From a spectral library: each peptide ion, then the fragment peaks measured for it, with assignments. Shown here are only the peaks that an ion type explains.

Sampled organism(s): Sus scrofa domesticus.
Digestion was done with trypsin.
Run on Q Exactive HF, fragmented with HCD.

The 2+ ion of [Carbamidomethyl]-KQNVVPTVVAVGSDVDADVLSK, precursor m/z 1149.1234
186.124 | 10 b(1)
234.145 | 12 y(2)
313.188 | 14 internal-NVV
314.183 | 18 b(2)
342.177 | 14 internal-QNV
347.229 | 13 y(3)
441.245 | 11 internal-QNVV
446.297 | 14 y(4)
499.300 | 8 a(4)
510.268 | 10 b(4)-NH3
527.295 | 22 b(4)
598.368 | 18 a(5)
609.336 | 17 b(5)-NH3
626.363 | 74 b(5)
632.365 | 16 y(6)
747.392 | 7 y(7)
846.458 | 11 y(8)
923.533 | 11 b(8)
1022.607 | 11 b(9)
1105.537 | 28 y(11)
1192.719 | 10 b(11)
1204.611 | 10 y(12)
1275.642 | 20 y(13)
1374.712 | 15 y(14)
1653.871 | 8 y(17)-H2O
1671.885 | 100 y(17)
1770.953 | 17 y(18)
Confidence: 0.90